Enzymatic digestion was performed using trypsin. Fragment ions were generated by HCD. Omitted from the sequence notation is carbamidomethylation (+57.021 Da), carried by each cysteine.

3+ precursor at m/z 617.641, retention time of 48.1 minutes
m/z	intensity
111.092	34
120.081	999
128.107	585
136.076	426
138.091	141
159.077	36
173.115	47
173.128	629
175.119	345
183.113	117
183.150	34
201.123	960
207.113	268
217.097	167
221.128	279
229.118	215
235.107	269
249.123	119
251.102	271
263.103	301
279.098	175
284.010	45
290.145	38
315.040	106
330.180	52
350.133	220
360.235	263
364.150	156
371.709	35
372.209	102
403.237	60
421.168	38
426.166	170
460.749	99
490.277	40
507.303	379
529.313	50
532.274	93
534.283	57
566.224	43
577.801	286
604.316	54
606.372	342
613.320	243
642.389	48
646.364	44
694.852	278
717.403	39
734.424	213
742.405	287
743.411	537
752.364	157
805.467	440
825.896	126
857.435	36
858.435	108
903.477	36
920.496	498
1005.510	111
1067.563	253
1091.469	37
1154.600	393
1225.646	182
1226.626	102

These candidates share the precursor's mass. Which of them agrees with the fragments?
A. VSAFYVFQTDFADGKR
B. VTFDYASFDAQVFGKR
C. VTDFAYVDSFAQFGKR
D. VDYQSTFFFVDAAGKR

Option B.

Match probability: 0.99
What each peak is: 120.081 imm(F) | 136.076 imm(Y) | 159.077 AS internal | 173.128 a2 | 175.119 y1 | 183.113 b2-18 | 201.123 b2 | 207.113 YA-28 internal | 221.128 TF-28 internal | 235.107 YA internal | 249.123 TF internal | 251.102 DY-28 internal | 263.103 FD internal | 279.098 DY internal | 330.180 b3-18 | 350.133 DYA internal | 360.235 y3 | 364.150 TFD internal | 403.237 y7^2+ | 421.168 ASFD internal | 426.166 FDY internal | 460.749 y8^2+ | 490.277 y4-17 | 507.303 y4 | 534.283 y9^2+ | 577.801 y10^2+ | 604.316 y11-18^2+ | 606.372 y5 | 613.320 y11^2+ | 694.852 y12^2+ | 717.403 y6-17 | 734.424 y6 | 752.364 y13^2+ | 805.467 y7 | 825.896 y14^2+ | 920.496 y8 | 1067.563 y9 | 1154.600 y10